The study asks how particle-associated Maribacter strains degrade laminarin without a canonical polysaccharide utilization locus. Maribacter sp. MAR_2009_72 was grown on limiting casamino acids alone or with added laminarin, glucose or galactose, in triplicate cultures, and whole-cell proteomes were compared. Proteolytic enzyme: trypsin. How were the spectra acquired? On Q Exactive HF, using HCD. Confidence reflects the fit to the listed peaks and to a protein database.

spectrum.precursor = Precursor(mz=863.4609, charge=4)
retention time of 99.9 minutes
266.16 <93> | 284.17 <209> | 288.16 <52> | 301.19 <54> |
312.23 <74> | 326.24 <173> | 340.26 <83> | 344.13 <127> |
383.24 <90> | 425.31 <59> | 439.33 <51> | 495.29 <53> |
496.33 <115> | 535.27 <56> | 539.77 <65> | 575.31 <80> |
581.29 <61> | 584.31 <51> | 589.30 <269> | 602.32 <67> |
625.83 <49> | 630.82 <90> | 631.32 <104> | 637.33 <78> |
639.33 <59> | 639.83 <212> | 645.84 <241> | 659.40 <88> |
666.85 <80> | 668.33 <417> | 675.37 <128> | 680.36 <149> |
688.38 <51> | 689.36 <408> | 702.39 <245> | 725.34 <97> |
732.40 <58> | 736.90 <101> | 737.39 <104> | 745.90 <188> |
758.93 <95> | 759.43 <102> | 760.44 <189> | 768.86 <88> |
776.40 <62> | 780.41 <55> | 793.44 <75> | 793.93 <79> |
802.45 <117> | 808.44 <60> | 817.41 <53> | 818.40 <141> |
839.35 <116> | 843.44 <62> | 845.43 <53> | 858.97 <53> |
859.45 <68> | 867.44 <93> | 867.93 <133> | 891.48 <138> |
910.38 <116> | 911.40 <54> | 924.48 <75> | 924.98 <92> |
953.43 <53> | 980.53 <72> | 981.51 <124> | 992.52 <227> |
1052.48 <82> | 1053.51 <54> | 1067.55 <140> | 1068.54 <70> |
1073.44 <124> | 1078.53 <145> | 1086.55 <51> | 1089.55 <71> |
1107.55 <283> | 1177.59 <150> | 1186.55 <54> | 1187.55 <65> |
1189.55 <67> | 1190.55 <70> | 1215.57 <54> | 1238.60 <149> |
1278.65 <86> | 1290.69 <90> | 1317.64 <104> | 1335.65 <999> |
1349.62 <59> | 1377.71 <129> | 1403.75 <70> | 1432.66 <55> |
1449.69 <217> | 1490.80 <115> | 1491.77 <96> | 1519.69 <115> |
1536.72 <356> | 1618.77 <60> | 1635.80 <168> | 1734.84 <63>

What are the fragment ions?
266.16 is y2-H2O | 284.17 is y2 | 288.16 is b3 | 312.23 is internal-IVV | 326.24 is internal-VII | 340.26 is internal-III | 344.13 is internal-PMD | 383.24 is y3 | 425.31 is internal-IIVV | 439.33 is internal-VIII | 496.33 is y4 | 584.31 is b6-H2O | 602.32 is b6 | 630.82 is b12-H2O++ | 631.32 is b12-NH3++ | 639.83 is b12++ | 668.33 is y11++ | 680.36 is b13-H2O++ | 689.36 is b13++ | 725.34 is y12++ | 736.90 is b14-H2O++ | 737.39 is b14-NH3++ | 745.90 is b14++ | 760.44 is y6 | 768.86 is y13++ | 793.44 is b15-H2O++ | 793.93 is b15-NH3++ | 802.45 is b15++ | 818.40 is y14++ | 867.93 is y15++ | 891.48 is y7 | 924.48 is y16++ | 924.98 is y16++ iso1 | 980.53 is b9 | 992.52 is y8 | 1067.55 is b10 | 1089.55 is y9-H2O | 1107.55 is y9 | 1238.60 is y10 | 1278.65 is b12 | 1317.64 is y11-H2O | 1335.65 is y11 | 1377.71 is b13 | 1432.66 is y12-NH3 | 1449.69 is y12 | 1490.80 is b14 | 1519.69 is y13-NH3 | 1536.72 is y13 | 1618.77 is y14-NH3 | 1635.80 is y14 | 1734.84 is y15

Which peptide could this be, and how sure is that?
- TVSSNLLQHSPNVIIIVVSNPMDTMTYLVHK (99%)

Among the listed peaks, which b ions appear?
b3, b6, b9, b10, b12, b13, b14 and b15.

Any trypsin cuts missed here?
Zero.

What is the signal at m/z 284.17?
The annotation at m/z 284.17 is y2, which stands for the last 2 residues (HK), charge 1+.